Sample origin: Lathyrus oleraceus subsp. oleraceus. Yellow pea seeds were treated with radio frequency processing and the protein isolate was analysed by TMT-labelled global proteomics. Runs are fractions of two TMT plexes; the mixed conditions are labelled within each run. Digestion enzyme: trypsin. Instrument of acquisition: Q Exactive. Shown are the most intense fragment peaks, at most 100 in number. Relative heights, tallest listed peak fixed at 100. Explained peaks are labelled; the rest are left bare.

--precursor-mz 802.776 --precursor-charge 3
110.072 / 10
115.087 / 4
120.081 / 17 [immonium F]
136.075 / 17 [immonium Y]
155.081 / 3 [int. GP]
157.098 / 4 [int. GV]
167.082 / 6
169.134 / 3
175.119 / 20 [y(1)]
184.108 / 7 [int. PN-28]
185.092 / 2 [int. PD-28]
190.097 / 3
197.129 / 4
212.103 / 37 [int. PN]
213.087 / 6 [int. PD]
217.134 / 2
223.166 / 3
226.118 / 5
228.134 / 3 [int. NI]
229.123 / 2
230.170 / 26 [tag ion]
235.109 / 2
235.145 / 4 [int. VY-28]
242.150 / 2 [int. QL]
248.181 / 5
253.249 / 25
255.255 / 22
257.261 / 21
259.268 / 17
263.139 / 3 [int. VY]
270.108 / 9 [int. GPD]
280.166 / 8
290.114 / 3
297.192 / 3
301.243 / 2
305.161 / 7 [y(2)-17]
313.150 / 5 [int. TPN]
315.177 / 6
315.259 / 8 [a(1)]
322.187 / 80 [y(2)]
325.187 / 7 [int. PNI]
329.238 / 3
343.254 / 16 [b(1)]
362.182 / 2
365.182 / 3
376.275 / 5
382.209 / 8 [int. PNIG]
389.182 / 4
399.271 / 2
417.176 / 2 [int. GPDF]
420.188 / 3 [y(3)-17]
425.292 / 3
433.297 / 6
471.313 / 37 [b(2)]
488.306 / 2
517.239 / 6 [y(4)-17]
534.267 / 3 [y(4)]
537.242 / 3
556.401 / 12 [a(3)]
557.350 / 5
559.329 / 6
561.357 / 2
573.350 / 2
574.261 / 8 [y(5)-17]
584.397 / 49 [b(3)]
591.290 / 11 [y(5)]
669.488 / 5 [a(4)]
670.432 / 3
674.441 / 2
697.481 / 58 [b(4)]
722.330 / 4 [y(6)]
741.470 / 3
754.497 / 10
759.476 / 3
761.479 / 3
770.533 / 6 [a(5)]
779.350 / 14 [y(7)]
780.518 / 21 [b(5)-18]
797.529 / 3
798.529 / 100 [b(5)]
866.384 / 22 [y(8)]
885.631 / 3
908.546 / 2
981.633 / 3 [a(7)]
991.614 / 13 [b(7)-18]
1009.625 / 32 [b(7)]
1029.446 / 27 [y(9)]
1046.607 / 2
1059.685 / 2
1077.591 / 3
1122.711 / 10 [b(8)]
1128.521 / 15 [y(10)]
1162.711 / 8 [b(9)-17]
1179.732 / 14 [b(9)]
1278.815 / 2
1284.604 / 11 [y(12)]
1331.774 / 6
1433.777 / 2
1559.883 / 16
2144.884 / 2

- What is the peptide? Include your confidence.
  [TMT6plex]-IQLLTPNIGVVYSGMGPDFR 99%

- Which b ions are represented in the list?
  b1, b2, b3, b4, b5, b7, b8 and b9.

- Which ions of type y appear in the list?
  y1, y2, y4, y5, y6, y7, y8, y9, y10 and y12.

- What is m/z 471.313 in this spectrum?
  Peak m/z 471.313 -> b(2): the first 2 residues (IQ), charge 1+.

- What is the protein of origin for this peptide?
  Proteasome subunit alpha type (KIW84_010262, A0A9D4YJD4, Pisum sativum), residues 65 to 84.